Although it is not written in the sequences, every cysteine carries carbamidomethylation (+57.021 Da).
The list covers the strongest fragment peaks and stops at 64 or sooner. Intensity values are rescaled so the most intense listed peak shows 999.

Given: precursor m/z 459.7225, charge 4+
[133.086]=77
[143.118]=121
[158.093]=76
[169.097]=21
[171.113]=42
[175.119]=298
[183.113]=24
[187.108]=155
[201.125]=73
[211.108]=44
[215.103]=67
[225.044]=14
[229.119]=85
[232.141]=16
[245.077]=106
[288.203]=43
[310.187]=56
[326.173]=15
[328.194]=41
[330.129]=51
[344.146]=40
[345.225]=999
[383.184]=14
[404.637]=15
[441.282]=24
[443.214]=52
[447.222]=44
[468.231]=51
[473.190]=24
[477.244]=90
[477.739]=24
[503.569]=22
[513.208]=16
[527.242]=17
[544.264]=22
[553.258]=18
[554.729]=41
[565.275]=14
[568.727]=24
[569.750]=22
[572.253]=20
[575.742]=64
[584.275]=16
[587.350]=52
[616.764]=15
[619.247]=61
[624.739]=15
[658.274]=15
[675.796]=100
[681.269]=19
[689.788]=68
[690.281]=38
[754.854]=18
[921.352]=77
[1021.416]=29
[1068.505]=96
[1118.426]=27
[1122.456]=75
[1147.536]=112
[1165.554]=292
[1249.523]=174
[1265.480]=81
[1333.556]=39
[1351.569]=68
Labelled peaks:
y1: 175.119
y2: 288.203
y3: 345.225
y5: 587.350
y9: 1068.505
y10: 1165.554
y13²⁺: 754.854
b2: 229.119
b4: 443.214
b5: 572.253
b8: 921.352
b11: 1249.523
y1-NH3: 158.093
y3-NH3: 328.194
y4-NH3: 441.282
y10-H2O: 1147.536
b2-H2O: 211.108
a2: 201.125
a5: 544.264
int. LG-CO: 143.118
int. LG: 171.113
int. DV-CO: 187.108
int. DV: 215.103
int. DE: 245.077
int. EVP: 326.173
int. DVD: 330.129
int. VDE: 344.146
Match: IDVDEVPDLSQELGIR with a calcium ion in place of two protons (+37.947 Da) (unlocalised)
Confidence in the match: 0.90
Protein's organism: Verticillium dahliae

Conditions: The biological material was derived from Verticillium dahliae JR2. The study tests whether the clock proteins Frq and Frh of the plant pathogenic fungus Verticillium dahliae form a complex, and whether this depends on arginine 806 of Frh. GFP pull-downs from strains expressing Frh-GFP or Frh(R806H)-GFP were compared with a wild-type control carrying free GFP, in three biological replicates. Experimental condition: strain: JR2; material: mycelium; medium: simulated xylem medium; time: 2 days; extract: GFP pull-down eluate. Digest: trypsin. Mass spectrometer used: Q Exactive HF. Note that fragments of known charge are reported as if singly charged.